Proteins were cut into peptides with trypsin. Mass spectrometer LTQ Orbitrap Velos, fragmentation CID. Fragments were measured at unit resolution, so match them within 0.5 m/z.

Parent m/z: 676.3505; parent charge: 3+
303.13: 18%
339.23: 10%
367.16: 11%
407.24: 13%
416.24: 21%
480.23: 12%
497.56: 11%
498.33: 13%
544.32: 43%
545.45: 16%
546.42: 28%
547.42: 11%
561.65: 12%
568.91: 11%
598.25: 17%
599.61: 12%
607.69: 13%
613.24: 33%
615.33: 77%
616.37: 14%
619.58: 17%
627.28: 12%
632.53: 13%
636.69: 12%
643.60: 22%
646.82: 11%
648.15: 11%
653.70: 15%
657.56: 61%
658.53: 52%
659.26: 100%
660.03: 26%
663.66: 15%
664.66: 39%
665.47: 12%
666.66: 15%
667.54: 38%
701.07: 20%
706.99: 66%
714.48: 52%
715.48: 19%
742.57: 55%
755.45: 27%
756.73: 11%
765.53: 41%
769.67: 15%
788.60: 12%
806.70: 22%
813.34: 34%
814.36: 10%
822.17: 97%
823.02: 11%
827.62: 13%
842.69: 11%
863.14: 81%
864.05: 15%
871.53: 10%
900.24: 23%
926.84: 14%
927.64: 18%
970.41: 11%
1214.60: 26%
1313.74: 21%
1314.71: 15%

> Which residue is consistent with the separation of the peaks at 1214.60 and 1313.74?
The observed gap, 99.14, agrees with the residue mass of valine (V), 99.07.

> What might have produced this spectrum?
{"EVGVIEGASQDEVVAQLQR": "99%"}

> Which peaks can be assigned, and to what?
y2 at 303.13, b4-H2O at 367.16, y7^2 at 407.24, y3 at 416.24, b5-H2O at 480.23, b5 at 498.33, y4 at 544.32, y4+i at 545.45, y5 at 615.33, y5+i at 616.37, b6 at 627.28, b13^2 at 657.56, y13^2 at 701.07, b14^2 at 706.99, y6 at 714.48, y6+i at 715.48, b15^2 at 742.57, b8 at 755.45, y14^2 at 765.53, b16^2 at 806.70, y15^2 at 822.17, b17^2 at 863.14, y16^2 at 871.53, y17^2 at 900.24, b10 at 970.41, b12 at 1214.60, b13 at 1313.74, b13+i at 1314.71